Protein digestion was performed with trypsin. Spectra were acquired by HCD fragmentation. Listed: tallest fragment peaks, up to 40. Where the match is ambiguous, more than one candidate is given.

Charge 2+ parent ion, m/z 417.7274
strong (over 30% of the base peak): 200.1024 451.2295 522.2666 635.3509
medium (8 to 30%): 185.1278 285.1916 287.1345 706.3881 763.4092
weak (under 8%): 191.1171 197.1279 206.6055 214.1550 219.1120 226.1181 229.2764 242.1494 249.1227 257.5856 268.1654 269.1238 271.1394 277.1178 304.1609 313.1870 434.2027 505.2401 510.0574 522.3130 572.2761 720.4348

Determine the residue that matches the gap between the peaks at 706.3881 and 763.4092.
A gap of 57.0211 fits glycine (G), residue mass 57.0215.

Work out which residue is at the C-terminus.
That is arginine (R).

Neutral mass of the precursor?
The m/z less the proton mass (1.00728), all multiplied by 2, is 833.440 Da.

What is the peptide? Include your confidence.
* AGALAFER [99%]

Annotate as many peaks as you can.
internal AL 185.1278; internal AF-CO 191.1171; b3 200.1024; internal AF 219.1120; internal GAL 242.1494; internal FE-CO 249.1227; internal FE 277.1178; a4 285.1916; y2-NH3 287.1345; y2 304.1609; b4 313.1870; y3-NH3 434.2027; y3 451.2295; y4-NH3 505.2401; y4 522.2666; y5 635.3509; y6 706.3881; y7 763.4092

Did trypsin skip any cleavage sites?
There are none.

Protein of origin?
Phosphoenolpyruvate carboxylase (ppc, Q8KBZ2), residues 313 to 320.

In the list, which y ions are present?
y2, y3, y4, y5, y6 and y7.